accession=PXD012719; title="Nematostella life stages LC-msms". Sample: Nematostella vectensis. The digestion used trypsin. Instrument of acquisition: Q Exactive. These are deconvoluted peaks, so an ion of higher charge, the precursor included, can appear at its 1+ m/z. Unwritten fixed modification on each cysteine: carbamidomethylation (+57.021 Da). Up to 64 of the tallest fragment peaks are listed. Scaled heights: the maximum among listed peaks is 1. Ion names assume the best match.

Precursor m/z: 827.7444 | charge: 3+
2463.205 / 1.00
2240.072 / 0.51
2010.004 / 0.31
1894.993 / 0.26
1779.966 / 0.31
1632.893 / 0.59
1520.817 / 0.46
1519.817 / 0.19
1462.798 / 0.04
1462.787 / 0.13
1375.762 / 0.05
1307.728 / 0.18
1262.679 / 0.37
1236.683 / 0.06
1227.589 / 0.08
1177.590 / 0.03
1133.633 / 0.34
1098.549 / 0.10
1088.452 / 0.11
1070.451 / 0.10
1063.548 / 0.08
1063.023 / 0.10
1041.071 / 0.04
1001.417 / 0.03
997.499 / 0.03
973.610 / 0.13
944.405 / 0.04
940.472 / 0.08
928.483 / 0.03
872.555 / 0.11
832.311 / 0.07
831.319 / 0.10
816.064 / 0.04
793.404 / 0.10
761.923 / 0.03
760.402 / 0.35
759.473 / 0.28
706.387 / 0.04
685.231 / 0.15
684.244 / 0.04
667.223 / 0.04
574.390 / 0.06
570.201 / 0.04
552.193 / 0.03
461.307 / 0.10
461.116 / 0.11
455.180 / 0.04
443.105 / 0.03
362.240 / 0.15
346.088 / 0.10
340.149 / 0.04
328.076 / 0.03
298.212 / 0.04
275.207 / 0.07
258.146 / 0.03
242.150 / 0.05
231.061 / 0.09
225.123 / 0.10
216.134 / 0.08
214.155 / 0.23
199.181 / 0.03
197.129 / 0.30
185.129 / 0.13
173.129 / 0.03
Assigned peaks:
* 1632.893 = y15
* 2240.072 = y20
* 1262.679 = y11
* 760.402 = y14²⁺
* 1133.633 = y10
* 1779.966 = y16
* 2010.004 = y18
* 759.473 = y7
* 1894.993 = y17
* 214.155 = a2
* 1519.817 = y14
* 685.231 = b6-NH3
* 362.240 = y3
* 973.610 = y9
* 1088.452 = b10-H2O
* 872.555 = y8
* 461.116 = int DDDD
* 461.307 = y4
* 1063.023 = y19²⁺
* 225.123 = b2-NH3
* 831.319 = b7-H2O
* 346.088 = int DDD
* 231.061 = int DD
* 216.134 = int SK
* 275.207 = y2
* 574.390 = y5
* 1375.762 = y12
* 242.150 = b2
* 684.244 = b6-H2O
* 455.180 = b4-NH3
* 570.201 = b5-NH3
* 944.405 = b8-H2O
* 340.149 = b3-NH3
* 1462.798 = y13
* 258.146 = int LGS
* 1001.417 = b9-H2O
Peptide matches:
#1 QLDDDDFLGSIECTLGQIVSKK - 99%
Calculated monoisotopic mass: 2480.2105 Da
Intensity explained: 63%
Backbone bonds with an ion: 18 of 21
Taxon: Nematostella vectensis
Neutral mass: 2480.211 Da